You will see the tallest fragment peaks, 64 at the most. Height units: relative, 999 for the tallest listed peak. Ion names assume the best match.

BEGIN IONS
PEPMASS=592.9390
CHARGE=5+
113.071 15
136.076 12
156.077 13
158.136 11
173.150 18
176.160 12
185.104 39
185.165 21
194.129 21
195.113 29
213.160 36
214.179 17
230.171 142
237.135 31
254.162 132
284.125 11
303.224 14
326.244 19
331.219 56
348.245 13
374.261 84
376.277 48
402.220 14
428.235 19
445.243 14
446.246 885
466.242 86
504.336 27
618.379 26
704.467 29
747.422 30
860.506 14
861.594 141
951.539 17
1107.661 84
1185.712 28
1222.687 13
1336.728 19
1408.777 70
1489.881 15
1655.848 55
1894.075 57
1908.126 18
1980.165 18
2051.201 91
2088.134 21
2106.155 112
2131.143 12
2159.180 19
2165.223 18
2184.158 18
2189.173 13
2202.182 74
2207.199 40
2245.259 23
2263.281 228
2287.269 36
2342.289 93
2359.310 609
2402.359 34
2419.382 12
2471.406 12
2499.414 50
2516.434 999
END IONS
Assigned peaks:
376.277 y1 +K[TMT6plex]
504.336 y2 +Q
861.594 y3 +K[TMT6plex]
1107.661 y5 +MD
1222.687 y6 +D
1336.728 y7 +N
1908.126 y10 +TIK[TMT6plex]
2165.223 y13 +DAA
331.219 b1 +[TMT6plex]-T
446.246 b2 +D
2245.259 y14-17
428.235 b2-18
303.224 a1
284.125 PDA internal
466.242 DPRP internal
230.171 cleaved tag
Peptide matches:
* [TMT6plex]-TDPRPDAATIK[TMT6plex]NDMDK[TMT6plex]QK[TMT6plex] (99%)
Modifications: a TMT 6/10/11-plex tag on the N-terminus, a TMT 6/10/11-plex tag on K11, a TMT 6/10/11-plex tag on K16 and a TMT 6/10/11-plex tag on K18
Theoretical neutral mass: 2959.6572 Da
Error: +0.5 ppm
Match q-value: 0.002
Source protein: Tripeptidyl-peptidase 2 (TPP2, P29144)
Residues: 1100-1117
Species: Homo sapiens
Precursor neutral mass: 2959.659 Da

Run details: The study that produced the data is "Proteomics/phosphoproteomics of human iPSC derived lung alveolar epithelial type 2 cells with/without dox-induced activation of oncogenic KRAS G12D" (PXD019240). Sample species: Homo sapiens. Sample conditions: strain: iPSC line with NKX2-1 GFP and SFTPC tdTomato reporters; material: iPSC-derived alveolar epithelial type 2 cells; genotype: doxycycline-inducible KRAS G12D in AAVS1; extract: whole proteome; tmt mix: doxycycline vs vehicle. The sample was digested using trypsin. Spectra were acquired on Q Exactive HF-X. These are deconvoluted peaks, so an ion of higher charge, the precursor included, can appear at its 1+ m/z.